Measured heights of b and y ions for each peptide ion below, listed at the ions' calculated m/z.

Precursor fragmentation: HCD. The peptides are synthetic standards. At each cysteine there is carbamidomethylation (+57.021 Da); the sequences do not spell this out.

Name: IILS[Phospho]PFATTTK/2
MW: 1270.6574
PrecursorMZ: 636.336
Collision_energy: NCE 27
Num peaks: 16
147.113 12 y1
227.175 100 b2
248.160 6 y2
340.259 10 b3
349.208 9 y3
383.211 5 y7²⁺
450.256 11 y4
507.258 5 b4
521.293 9 y5
523.252 63 y9²⁺
579.794 19 y10²⁺
668.361 9 y6
765.414 84 y7
932.412 42 y8
1045.497 93 y9
1158.581 7 y10

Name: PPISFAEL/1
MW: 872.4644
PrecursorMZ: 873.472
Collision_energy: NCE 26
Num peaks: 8
195.113 3 b2
308.197 49 b3
395.229 30 b4
542.297 36 b5
613.334 64 b6
679.366 5 y6
742.377 100 b7
776.419 30 y7

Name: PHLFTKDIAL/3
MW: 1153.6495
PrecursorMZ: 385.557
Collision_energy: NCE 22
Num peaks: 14
132.102 100 y1
203.139 13 y2
235.119 33 b2
348.203 9 b3
420.224 22 b7²⁺
476.766 43 b8²⁺
495.271 11 b4
512.285 77 b9²⁺
529.306 7 y9²⁺
559.345 2 y5
596.319 10 b5
660.393 6 y6
724.414 6 b6
839.441 9 b7

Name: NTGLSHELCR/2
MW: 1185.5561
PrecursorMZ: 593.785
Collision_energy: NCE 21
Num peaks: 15
175.119 19 y1
216.098 36 b2
273.119 32 b3
386.203 25 b4
448.234 18 y3
486.240 94 y8²⁺
536.764 42 y9²⁺
577.276 23 y4
610.294 10 b6
714.335 34 y5
739.337 14 b7
801.367 100 y6
914.451 11 y7
971.473 51 y8
1012.452 10 b9

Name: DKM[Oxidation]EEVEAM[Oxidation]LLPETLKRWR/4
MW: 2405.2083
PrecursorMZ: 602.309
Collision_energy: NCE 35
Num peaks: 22
175.119 7 y1
244.129 2 b2
325.129 2 b5²⁺
362.545 3 y8³⁺
430.267 6 y6²⁺
439.184 3 b7²⁺
474.703 5 b8²⁺
486.947 1 y11³⁺
494.788 2 y7²⁺
520.207 2 b4
543.314 100 y8²⁺
548.220 3 b9²⁺
599.856 30 y9²⁺
649.250 7 b5
656.398 36 y10²⁺
729.916 10 y11²⁺
748.318 5 b6
765.435 8 y12²⁺
829.956 3 y13²⁺
877.361 3 b7
948.398 3 b8
1095.433 2 b9

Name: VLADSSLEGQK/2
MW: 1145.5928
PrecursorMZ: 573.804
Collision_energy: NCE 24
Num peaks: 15
147.113 1 y1
213.160 45 b2
284.197 8 b3
332.193 5 y3
399.224 4 b4
461.235 3 y4
467.727 2 y9²⁺
486.256 1 b5
524.269 7 y10²⁺
574.320 17 y5
661.352 6 y6
748.384 11 y7
863.411 23 y8
934.448 100 y9
1047.532 8 y10

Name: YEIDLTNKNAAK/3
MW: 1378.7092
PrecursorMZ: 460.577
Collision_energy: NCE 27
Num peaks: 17
147.113 8 y1
218.150 4 y2
289.187 2 y3
293.113 29 b2
323.188 1 y6²⁺
373.711 3 y7²⁺
403.230 4 y4
430.253 22 y8²⁺
487.767 30 y9²⁺
521.224 3 b4
531.325 4 y5
544.309 100 y10²⁺
608.830 63 y11²⁺
645.368 9 y6
746.416 17 y7
859.500 8 y8
974.527 11 y9